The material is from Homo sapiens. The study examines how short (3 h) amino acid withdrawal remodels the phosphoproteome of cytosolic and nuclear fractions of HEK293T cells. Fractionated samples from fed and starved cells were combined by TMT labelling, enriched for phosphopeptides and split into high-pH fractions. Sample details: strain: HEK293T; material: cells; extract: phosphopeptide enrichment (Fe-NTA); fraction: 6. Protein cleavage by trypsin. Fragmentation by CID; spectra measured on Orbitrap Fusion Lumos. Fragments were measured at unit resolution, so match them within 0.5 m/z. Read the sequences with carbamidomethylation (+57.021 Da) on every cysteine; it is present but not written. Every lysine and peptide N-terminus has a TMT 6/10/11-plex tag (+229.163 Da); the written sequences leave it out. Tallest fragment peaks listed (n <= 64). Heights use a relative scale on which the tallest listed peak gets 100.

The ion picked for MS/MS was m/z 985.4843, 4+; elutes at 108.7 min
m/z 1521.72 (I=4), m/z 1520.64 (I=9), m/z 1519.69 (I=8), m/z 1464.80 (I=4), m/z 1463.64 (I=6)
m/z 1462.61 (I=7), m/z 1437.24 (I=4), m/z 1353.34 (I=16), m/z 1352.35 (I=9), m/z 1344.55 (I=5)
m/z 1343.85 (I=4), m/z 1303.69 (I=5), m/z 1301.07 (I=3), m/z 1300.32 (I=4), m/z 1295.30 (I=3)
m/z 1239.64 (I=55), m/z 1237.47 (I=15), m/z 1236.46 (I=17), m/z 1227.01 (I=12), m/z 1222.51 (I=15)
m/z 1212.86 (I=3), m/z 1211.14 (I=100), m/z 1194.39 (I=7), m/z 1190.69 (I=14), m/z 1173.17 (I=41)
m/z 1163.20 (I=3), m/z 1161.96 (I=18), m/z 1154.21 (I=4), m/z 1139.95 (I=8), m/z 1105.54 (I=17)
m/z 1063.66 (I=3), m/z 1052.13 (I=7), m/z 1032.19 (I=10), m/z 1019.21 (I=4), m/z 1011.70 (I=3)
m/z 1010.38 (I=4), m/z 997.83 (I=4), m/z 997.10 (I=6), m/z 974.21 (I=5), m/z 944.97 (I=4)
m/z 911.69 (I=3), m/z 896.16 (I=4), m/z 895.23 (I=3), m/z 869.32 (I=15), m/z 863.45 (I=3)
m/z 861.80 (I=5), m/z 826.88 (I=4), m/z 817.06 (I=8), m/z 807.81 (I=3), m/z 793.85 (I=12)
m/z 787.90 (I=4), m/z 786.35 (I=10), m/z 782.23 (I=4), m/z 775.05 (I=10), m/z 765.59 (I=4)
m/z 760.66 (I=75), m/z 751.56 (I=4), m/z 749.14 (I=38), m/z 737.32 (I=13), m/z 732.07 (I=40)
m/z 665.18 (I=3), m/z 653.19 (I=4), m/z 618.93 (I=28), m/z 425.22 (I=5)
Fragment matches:
- y3+, 425.22
- y5+, 653.19
- y6+, 782.23
- y7+, 895.23
- y8+, 1010.38
- y10+, 1236.46
- y10++, 618.93
- y12+, 1462.61
- y12++, 732.07
- y13+, 1519.69
- y13++, 760.66
- y14++, 817.06
- y16++, 974.21
- y21++, 1222.51
- y22++, 1300.32
- b5+, 786.35
- b12++, 749.14
- b17++, 997.10
- b19++, 1154.21
- b23++, 1352.35
- b19-H3PO4++, 1105.54
- b20-H3PO4++, 1161.96
- y21-H3PO4++ or y20++, 1173.17
- y10+ iso1, 1237.47
- y12+ iso1, 1463.64
Sequence: AQDEIPALSVSRPQTGLS[+79.9663]FLGPEPEDLEDLYSR, more likely than not, 70% or AQDEIPALS[+79.9663]VSRPQTGLSFLGPEPEDLEDLYSR, less likely, 15% or AQDEIPALSVSRPQT[+79.9663]GLSFLGPEPEDLEDLYSR, less likely, 5%
The fragments leave the site open.
Source protein: 26S proteasome regulatory subunit 6B (PSMC4, P43686) | Residues: 11-43